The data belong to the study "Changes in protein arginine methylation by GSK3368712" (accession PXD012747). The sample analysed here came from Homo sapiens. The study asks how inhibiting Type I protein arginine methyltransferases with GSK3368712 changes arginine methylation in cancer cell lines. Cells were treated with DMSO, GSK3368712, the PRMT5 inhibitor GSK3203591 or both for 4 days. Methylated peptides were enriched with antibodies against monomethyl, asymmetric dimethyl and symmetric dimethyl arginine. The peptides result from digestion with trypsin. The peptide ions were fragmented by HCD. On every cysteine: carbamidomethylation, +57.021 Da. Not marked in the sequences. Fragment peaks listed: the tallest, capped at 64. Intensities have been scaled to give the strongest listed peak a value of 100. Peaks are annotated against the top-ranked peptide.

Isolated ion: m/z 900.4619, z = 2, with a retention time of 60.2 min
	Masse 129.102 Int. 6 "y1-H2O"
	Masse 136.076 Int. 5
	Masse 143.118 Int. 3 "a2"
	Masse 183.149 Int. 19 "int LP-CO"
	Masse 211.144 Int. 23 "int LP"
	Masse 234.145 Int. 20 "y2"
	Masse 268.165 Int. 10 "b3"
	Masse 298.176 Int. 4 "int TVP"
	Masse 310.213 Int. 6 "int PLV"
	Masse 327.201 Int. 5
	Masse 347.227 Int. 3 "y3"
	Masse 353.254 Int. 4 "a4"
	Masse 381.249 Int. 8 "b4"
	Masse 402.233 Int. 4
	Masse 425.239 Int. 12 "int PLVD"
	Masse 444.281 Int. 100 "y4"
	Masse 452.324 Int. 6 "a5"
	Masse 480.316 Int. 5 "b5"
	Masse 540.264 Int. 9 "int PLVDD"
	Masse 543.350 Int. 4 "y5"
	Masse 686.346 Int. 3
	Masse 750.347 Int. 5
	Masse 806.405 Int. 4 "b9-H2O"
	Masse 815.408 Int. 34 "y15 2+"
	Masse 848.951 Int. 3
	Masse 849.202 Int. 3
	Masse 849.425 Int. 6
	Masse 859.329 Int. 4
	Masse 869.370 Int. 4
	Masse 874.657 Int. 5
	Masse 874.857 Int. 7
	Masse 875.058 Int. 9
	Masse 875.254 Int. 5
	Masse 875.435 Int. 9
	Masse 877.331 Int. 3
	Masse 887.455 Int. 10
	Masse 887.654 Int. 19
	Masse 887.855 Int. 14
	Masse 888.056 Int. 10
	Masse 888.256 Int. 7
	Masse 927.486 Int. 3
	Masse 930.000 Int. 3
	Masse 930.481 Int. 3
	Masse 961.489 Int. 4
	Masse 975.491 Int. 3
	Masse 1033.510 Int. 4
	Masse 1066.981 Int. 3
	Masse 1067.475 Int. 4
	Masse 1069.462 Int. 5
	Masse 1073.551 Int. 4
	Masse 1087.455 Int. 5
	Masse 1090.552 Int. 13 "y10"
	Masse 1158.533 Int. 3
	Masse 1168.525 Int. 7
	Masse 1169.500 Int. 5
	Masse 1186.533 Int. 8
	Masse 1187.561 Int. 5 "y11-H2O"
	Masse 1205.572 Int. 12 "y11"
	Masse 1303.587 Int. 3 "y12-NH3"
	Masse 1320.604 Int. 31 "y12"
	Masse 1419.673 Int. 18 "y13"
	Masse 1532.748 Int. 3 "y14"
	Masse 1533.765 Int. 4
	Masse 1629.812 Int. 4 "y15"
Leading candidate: GLPLVDDGGW[Dioxidation]NTVPISK (prob. 0.85)
Mods: dioxidation on W10; Explained intensity: 64%; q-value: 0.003; Protein match: Eukaryotic translation initiation factor 4 gamma 1 (EIF4G1, Q04637); Residues: 1043-1059; Species: Homo sapiens; Neutral mass: 1798.909 Da; Order taken from the database: G1-L2, G8-T12, S16-K17